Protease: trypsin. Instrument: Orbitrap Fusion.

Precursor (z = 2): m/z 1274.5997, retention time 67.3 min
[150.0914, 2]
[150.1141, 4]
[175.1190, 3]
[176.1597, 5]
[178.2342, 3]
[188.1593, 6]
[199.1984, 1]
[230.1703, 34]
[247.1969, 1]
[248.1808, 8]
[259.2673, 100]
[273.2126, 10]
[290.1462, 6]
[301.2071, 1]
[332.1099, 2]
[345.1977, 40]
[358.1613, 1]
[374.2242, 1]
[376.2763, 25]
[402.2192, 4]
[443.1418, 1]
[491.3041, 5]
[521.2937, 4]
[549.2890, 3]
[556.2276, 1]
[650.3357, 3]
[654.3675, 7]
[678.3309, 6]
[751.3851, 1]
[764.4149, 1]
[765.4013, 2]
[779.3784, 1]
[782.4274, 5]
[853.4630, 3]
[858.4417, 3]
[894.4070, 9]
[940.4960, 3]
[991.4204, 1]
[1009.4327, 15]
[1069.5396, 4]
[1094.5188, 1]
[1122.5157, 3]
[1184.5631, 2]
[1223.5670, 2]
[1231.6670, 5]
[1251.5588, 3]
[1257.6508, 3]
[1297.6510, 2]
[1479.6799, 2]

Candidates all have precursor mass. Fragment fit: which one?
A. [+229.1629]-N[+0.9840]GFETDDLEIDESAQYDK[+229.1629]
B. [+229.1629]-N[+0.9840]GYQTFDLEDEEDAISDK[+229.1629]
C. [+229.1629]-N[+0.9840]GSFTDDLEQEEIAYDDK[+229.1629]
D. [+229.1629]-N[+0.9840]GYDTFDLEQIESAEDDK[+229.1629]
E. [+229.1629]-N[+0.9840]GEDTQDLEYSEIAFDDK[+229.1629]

A fits best. Matches (b and y ions) = 19 for A, 4 for B, 4 for C, 4 for D and 4 for E.

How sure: 99%
Fragment matches:
- 230.1703: intact tag
- 332.1099: internal TDD
- 345.1977: b1
- 358.1613: internal DLE
- 374.2242: a2
- 376.2763: y1
- 402.2192: b2
- 491.3041: y2
- 521.2937: a3
- 549.2890: b3
- 650.3357: a4
- 654.3675: y3
- 678.3309: b4
- 751.3851: a5
- 764.4149: y4-H2O
- 765.4013: y4-NH3
- 779.3784: b5
- 782.4274: y4
- 853.4630: y5
- 894.4070: b6
- 940.4960: y6
- 991.4204: b7-H2O
- 1009.4327: b7
- 1069.5396: y7
- 1094.5188: a8
- 1122.5157: b8
- 1184.5631: y8
- 1223.5670: a9
- 1251.5588: b9
- 1297.6510: y9
- 1479.6799: b11